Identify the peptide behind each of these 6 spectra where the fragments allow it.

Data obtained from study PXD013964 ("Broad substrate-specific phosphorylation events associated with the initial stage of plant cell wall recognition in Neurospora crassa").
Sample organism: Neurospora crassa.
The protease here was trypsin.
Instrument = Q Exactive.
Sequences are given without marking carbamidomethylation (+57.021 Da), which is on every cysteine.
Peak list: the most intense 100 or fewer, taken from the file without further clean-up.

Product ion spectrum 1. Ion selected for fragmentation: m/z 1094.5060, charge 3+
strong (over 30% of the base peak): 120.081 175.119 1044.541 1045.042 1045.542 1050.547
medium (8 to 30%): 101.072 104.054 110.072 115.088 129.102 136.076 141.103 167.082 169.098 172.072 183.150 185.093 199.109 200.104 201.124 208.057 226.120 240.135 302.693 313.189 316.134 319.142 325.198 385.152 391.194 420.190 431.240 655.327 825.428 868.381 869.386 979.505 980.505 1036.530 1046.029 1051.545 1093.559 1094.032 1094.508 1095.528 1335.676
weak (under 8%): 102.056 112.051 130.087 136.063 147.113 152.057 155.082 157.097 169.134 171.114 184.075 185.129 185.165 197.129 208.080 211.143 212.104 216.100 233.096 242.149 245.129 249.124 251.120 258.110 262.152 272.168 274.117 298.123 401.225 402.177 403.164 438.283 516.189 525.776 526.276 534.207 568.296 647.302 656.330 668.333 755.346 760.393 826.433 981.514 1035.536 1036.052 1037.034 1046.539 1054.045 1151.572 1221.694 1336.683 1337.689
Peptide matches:
1. GNFTMLLQAIDQENTST[Phospho]PSTPQGLSHNAAR as its M+2 isotope	0.50
2. GNFTMLLQAIDQENTS[Phospho]TPSTPQGLSHNAAR as its M+2 isotope	0.20
3. GNFTMLLQAIDQENT[Phospho]STPSTPQGLSHNAAR as its M+2 isotope	0.10
4. GNFTMLLQAIDQEN[Deamidated]T[Phospho]STPSTPQGLSHNAAR as its M+1 isotope	0.05
Fragment ions (first sequence): Imm-Q = 101.072, Imm-E = 102.056, Imm-M = 104.054, Imm-H = 110.072, Imm-F = 120.081, b2 = 172.072, y1 = 175.119, internal-LQA = 313.189, b3 = 319.142, b4-H2O = 402.177, b4-NH3 = 403.164, b4 = 420.190, y4 = 431.240, y10++ = 525.776, y10++ isotope = 526.276, b5-NH3 = 534.207, y5 = 568.296, y6 = 655.327, y6 isotope = 656.330, y13++ = 668.333, y8 = 825.428, y8 isotope = 826.433, y10 = 1050.547, y10 isotope = 1051.545, y11 = 1151.572, y13 = 1335.676, y13 isotope = 1336.683, y13 2nd isotope = 1337.689

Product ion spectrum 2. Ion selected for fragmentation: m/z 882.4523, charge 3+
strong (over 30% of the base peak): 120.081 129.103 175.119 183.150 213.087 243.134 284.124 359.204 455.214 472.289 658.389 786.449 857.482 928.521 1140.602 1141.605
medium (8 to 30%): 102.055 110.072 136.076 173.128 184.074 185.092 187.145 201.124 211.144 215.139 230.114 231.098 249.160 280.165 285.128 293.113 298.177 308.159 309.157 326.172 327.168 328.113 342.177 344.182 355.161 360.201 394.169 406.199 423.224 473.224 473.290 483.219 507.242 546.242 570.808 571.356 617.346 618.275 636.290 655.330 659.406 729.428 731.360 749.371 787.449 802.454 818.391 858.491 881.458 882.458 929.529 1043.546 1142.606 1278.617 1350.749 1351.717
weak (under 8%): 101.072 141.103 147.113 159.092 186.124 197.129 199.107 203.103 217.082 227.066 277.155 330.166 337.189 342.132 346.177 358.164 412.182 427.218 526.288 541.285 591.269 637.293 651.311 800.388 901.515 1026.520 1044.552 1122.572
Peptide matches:
1. ETLEYISLEDTPLPDAAGASVLPSR as its M+1 isotope	0.99
Modified residues: none
Fragment ions: a1 = 102.055, Imm-Y = 136.076, internal-IS-CO = 173.128, y1 = 175.119, internal-PL-CO = 183.150, internal-PS = 185.092, internal-TL-CO = 187.145, internal-TL-H2O = 197.129, internal-TP = 199.107, internal-IS = 201.124, a2 = 203.103, internal-PL = 211.144, b2-H2O = 213.087, internal-TL = 215.139, internal-DT = 217.082, b2 = 231.098, internal-LE = 243.134, internal-YI-CO = 249.160, internal-YI = 277.155, internal-LPS-H2O = 280.165, internal-PDA = 284.124, internal-PDA isotope = 285.128, internal-EY = 293.113, internal-LPS = 298.177, b3-H2O = 326.172, internal-SLE = 330.166, y3-NH3 = 342.177, b3 = 344.182, internal-PDAA = 355.161, internal-LED = 358.164, y3 = 359.204, internal-LEY = 406.199, internal-PDAAG = 412.182, internal-PLPD = 423.224, internal-DTPL = 427.218, b4-H2O = 455.214, y4 = 472.289, b4 = 473.224, y4 isotope = 473.290, internal-PDAAGA = 483.219, internal-TLEY = 507.242, y12++ = 570.808, y5 = 571.356, b5-H2O = 618.275, b5 = 636.290, b5 isotope = 637.293, y6 = 658.389, y7 = 729.428, b6-H2O = 731.360, b6 = 749.371, y8 = 786.449, y8 isotope = 787.449, b7-H2O = 818.391, y9 = 857.482, y9 isotope = 858.491, y10 = 928.521, y10 isotope = 929.529, y11-NH3 = 1026.520, y11 = 1043.546, y11 isotope = 1044.552, y12 = 1140.602, y12 isotope = 1141.605, y12 2nd isotope = 1142.606, y14 = 1350.749

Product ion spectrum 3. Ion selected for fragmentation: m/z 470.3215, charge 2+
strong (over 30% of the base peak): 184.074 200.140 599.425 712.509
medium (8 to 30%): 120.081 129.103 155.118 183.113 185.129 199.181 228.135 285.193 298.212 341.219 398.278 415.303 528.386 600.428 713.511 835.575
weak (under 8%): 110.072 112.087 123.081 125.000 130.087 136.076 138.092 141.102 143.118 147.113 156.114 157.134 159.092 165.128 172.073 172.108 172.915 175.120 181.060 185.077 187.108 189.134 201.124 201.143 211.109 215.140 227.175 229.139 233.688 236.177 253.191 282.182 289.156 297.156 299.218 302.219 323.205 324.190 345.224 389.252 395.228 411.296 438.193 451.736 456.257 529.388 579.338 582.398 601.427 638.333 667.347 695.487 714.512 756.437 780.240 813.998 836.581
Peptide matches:
1. NLIALLLR[Methyl]	0.90
Modified residues: methylation on R8 | Mass error: +0.8 ppm
Fragment ions: internal-IA-CO = 157.134, y1-NH3 = 172.108, internal-IA = 185.129, y1 = 189.134, internal-LI-CO = 199.181, a2 = 200.140, a2 isotope = 201.143, b2-NH3 = 211.109, internal-LI = 227.175, b2 = 228.135, b2 isotope = 229.139, y2-NH3 = 285.193, internal-LIA = 298.212, internal-LIA isotope = 299.218, y2 = 302.219, b3-H2O = 323.205, b3-NH3 = 324.190, b3 = 341.219, b4-NH3 = 395.228, y3-NH3 = 398.278, internal-LIAL = 411.296, y3 = 415.303, y4 = 528.386, y4 isotope = 529.388, y5-NH3 = 582.398, y5 = 599.425, y5 isotope = 600.428, y5 2nd isotope = 601.427, y6-NH3 = 695.487, y6 = 712.509, y6 isotope = 713.511, y6 2nd isotope = 714.512

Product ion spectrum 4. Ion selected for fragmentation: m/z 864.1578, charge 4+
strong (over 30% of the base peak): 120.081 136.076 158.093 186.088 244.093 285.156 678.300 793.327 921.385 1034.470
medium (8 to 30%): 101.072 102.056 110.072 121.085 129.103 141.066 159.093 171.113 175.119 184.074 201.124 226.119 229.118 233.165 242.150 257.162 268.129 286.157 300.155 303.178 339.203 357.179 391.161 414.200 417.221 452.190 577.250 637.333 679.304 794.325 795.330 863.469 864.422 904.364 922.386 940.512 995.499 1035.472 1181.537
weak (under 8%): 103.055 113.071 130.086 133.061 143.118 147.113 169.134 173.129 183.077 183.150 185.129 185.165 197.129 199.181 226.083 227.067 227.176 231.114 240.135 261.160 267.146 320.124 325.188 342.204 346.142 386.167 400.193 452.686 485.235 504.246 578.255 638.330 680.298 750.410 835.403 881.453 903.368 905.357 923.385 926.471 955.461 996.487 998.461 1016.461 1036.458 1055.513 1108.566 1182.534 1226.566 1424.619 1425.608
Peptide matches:
1. NAVEAGFDGVEIHGANGYLIDQFLQDTCNQR as its M+2 isotope	0.70
2. NAVEAGFDGVEIHGAN[Deamidated]GYLIDQFLQDTCNQR as its M+1 isotope	0.30
Fragment ions (first sequence): Imm-Q = 101.072, Imm-E = 102.056, Imm-H = 110.072, Imm-F = 120.081, Imm-F isotope = 121.085, Imm-Y = 136.076, internal-AV-CO = 143.118, a2 = 158.093, internal-AV = 171.113, y1 = 175.119, b2 = 186.088, internal-LI-CO = 199.181, internal-VE-CO = 201.124, internal-LI = 227.176, internal-VE = 229.118, internal-FL-CO = 233.165, internal-LQ = 242.150, internal-DQ = 244.093, a3 = 257.162, internal-FL = 261.160, b3-H2O = 267.146, b3-NH3 = 268.129, b3 = 285.156, b3 isotope = 286.157, internal-AVE = 300.155, y2 = 303.178, internal-GFD = 320.124, internal-VEI = 342.204, internal-IDQ = 357.179, internal-DQF = 391.161, y3-NH3 = 400.193, b4 = 414.200, y3 = 417.221, y7-H2O++ = 452.190, y7-NH3++ = 452.686, b5 = 485.235, internal-IDQF = 504.246, y4 = 577.250, y4 isotope = 578.255, y5 = 678.300, y5 isotope = 679.304, y6 = 793.327, y6 isotope = 794.325, y6 2nd isotope = 795.330, y7-H2O = 903.368, y7-NH3 = 904.364, y7 = 921.385, y7 isotope = 922.386, y7 2nd isotope = 923.385, y8-H2O = 1016.461, y8 = 1034.470, y8 isotope = 1035.472, y9 = 1181.537, y9 isotope = 1182.534, y11 = 1424.619

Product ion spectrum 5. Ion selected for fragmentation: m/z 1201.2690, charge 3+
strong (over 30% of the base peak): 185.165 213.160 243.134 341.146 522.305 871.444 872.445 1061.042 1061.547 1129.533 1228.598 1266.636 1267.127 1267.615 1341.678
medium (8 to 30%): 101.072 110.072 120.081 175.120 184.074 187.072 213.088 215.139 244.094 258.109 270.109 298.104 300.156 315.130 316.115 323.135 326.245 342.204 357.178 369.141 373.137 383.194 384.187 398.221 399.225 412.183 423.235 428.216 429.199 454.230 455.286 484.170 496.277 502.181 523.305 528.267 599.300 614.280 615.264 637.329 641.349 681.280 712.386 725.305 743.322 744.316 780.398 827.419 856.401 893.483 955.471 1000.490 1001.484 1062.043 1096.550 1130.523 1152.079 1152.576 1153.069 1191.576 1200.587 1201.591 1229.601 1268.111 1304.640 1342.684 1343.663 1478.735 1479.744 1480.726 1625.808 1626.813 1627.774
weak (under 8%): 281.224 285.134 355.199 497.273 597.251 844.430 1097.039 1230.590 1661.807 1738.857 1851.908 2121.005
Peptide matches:
1. IVLEGEADQLPDQAPGDLIFHLVEEPHDVFTR as its M+2 isotope	0.98
Modified residues: none
Fragment ions: Imm-Q = 101.072, Imm-H = 110.072, Imm-F = 120.081, y1 = 175.120, a2 = 185.165, internal-EG = 187.072, internal-PD = 213.088, b2 = 213.160, internal-LE-CO = 215.139, internal-LE = 243.134, internal-DQ = 244.094, internal-GEA = 258.109, internal-PGD = 270.109, internal-FH = 285.134, internal-EGE-H2O = 298.104, internal-LEG = 300.156, internal-ADQ = 315.130, internal-EGE = 316.115, b3 = 326.245, internal-PDQ = 341.146, internal-VLE = 342.204, internal-DQL = 357.178, internal-GEAD = 373.137, internal-PGDL = 383.194, internal-IFH = 398.221, internal-VLEG = 399.225, internal-PDQA = 412.183, y3 = 423.235, internal-ADQL = 428.216, internal-LEGE = 429.199, internal-DQLP = 454.230, b4 = 455.286, internal-PGDLI = 496.277, y4 = 522.305, y4 isotope = 523.305, y5 = 637.329, b6 = 641.349, b7 = 712.386, b8 = 827.419, y7 = 871.444, y7 isotope = 872.445, b9 = 955.471, y8 = 1000.490, y18++ = 1061.042, y18++ isotope = 1061.547, y18++ 2nd isotope = 1062.043, y19++ = 1096.550, y9 = 1129.533, y20-NH3++ = 1152.079, y20-NH3++ isotope = 1152.576, y20-NH3++ 2nd isotope = 1153.069, y10 = 1228.598, y10 isotope = 1229.601, y22++ = 1266.636, y22++ isotope = 1267.127, y11 = 1341.678, y11 isotope = 1342.684, y12 = 1478.735, y12 isotope = 1479.744, y13 = 1625.808, y13 isotope = 1626.813

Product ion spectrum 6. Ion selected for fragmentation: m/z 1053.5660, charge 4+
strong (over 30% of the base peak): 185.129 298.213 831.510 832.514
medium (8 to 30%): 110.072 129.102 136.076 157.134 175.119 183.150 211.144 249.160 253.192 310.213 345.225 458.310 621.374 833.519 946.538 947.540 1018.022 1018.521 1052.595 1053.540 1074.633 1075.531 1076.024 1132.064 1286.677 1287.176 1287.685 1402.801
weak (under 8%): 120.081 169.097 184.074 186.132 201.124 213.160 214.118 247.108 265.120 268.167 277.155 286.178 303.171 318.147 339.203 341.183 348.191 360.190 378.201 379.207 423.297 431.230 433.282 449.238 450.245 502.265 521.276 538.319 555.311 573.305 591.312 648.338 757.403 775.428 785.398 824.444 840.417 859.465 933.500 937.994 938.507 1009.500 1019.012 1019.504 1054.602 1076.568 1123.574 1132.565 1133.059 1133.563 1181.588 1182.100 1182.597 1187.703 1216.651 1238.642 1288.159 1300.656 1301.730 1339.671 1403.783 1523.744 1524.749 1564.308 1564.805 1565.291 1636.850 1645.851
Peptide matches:
1. LALYTAAAGIHPDKTLPIVLDCGTANETNLKDPLYLGLR as its M+3 isotope	0.98
Modified residues: only the fixed ones
Fragment ions: Imm-H = 110.072, Imm-Y = 136.076, a2 = 157.134, y1 = 175.119, internal-LP-CO = 183.150, b2 = 185.129, b2 isotope = 186.132, internal-LP = 211.144, internal-IV = 213.160, internal-AAA = 214.118, internal-YT-H2O = 247.108, internal-LY-CO = 249.160, internal-YT = 265.120, internal-LY = 277.155, b3 = 298.213, internal-PIV = 310.213, internal-PDK = 341.183, y3 = 345.225, internal-ALY = 348.191, internal-LYT-H2O = 360.190, internal-LYT = 378.201, internal-AGIH = 379.207, internal-LPIV = 423.297, internal-ALYT = 449.238, y4 = 458.310, internal-PDKTL = 555.311, y5 = 621.374, b8 = 775.428, y7 = 831.510, y7 isotope = 832.514, y7 2nd isotope = 833.519, y17++ = 937.994, y8 = 946.538, y8 isotope = 947.540, y18-NH3++ = 1009.500, y18++ = 1018.022, y18++ isotope = 1018.521, y9 = 1074.633, y19++ = 1075.531, y19++ isotope = 1076.024, y20-NH3++ = 1123.574, y20++ = 1132.064, y20++ isotope = 1132.565, y20++ 2nd isotope = 1133.059, y20++ 3rd isotope = 1133.563, y21++ = 1181.588, y21++ isotope = 1182.100, y21++ 2nd isotope = 1182.597, y10 = 1187.703, y23++ = 1286.677, y23++ isotope = 1287.176, y23++ 2nd isotope = 1287.685, y12 = 1402.801